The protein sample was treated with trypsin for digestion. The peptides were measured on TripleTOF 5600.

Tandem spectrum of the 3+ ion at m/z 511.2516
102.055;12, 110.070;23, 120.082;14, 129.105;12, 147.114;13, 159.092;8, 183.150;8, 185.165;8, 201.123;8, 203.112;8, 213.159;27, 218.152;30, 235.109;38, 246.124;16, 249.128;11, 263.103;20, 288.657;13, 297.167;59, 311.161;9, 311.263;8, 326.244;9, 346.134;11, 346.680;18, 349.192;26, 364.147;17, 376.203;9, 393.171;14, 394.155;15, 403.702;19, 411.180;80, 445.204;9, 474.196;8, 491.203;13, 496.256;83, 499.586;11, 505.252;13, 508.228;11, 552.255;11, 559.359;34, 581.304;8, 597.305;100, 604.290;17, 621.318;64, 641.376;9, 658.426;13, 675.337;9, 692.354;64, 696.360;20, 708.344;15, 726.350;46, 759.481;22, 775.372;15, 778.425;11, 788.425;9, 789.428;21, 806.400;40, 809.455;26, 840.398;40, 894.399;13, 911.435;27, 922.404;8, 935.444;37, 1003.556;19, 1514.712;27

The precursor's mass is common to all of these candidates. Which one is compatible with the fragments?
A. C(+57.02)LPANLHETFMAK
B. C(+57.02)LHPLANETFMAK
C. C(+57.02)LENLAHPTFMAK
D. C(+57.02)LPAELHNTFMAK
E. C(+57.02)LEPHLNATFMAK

Answer: B
Compare the matched b and y ions: 9 for A, 17 for B, 6 for C, 6 for D and 6 for E.

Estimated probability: 99%
Annotated peaks:
m/z 147.114: y1
m/z 218.152: y2
m/z 349.192: y3
m/z 496.256: y4
m/z 597.305: y5
m/z 726.350: y6
m/z 840.398: y7
m/z 911.435: y8
m/z 411.180: b3
m/z 508.228: b4
m/z 621.318: b5
m/z 311.161: b5++
m/z 692.354: b6
m/z 346.680: b6++
m/z 806.400: b7
m/z 403.702: b7++
m/z 935.444: b8
m/z 201.123: y2-NH3
m/z 708.344: y6-H2O
m/z 894.399: y8-NH3
m/z 393.171: b3-H2O
m/z 246.124: a2
m/z 505.252: precursor-H2O+++
m/z 102.055: immonium E
m/z 110.070: immonium H
m/z 120.082: immonium F